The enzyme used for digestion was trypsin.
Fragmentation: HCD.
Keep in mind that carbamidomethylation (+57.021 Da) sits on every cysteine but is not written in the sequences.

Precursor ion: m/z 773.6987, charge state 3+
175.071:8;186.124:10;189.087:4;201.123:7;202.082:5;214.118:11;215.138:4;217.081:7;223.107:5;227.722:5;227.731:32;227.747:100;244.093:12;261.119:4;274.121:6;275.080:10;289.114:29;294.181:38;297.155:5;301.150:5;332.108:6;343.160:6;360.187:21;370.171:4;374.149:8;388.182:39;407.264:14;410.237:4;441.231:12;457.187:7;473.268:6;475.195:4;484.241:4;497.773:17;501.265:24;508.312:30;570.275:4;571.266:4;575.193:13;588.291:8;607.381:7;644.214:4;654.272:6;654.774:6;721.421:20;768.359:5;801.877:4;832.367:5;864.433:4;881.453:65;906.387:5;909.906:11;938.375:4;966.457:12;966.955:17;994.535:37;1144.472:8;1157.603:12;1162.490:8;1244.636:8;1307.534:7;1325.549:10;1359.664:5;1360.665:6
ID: SSNVLSEDQDSYLCNVTLFK (firm, 99%)
Mods: only the fixed ones
Theoretical neutral mass: 2318.0736 Da
Bond coverage: 16 of 19
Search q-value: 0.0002
Observed mass: 2318.074 Da
Order not fixed by the main ion series: S6-E7, F19-K20
Annotation:
- 294.181: y(2)
- 407.264: y(3)
- 508.312: y(4)
- 607.381: y(5)
- 721.421: y(6)
- 881.453: y(7)
- 441.231: y(7) 2+
- 994.535: y(8)
- 497.773: y(8) 2+
- 1157.603: y(9)
- 1244.636: y(10)
- 1359.664: y(11)
- 801.877: y(13) 2+
- 909.906: y(15) 2+
- 966.457: y(16) 2+
- 175.071: b(2)
- 289.114: b(3)
- 388.182: b(4)
- 501.265: b(5)
- 832.367: b(8)
- 1162.490: b(11)
- 1325.549: b(12)
- 864.433: y(7)-NH3
- 370.171: b(4)-H2O
- 484.241: b(5)-NH3
- 571.266: b(6)-NH3
- 1144.472: b(11)-H2O
- 1307.534: b(12)-H2O
- 261.119: a(3)
- 360.187: a(4)
- 473.268: a(5)
- 186.124: internal NV-CO
- 189.087: internal SE-CO
- 201.123: internal LS
- 202.082: internal SN
- 214.118: internal NV
- 215.138: internal TL
- 217.081: internal SE
- 244.093: internal DQ
- 274.121: internal LC
- 275.080: internal CN
- 301.150: internal SNV
- 332.108: internal SED
- 374.149: internal CNV
- 475.195: internal CNVT
- 966.955: y(16) 2+ 13C
- 1360.665: y(11) 13C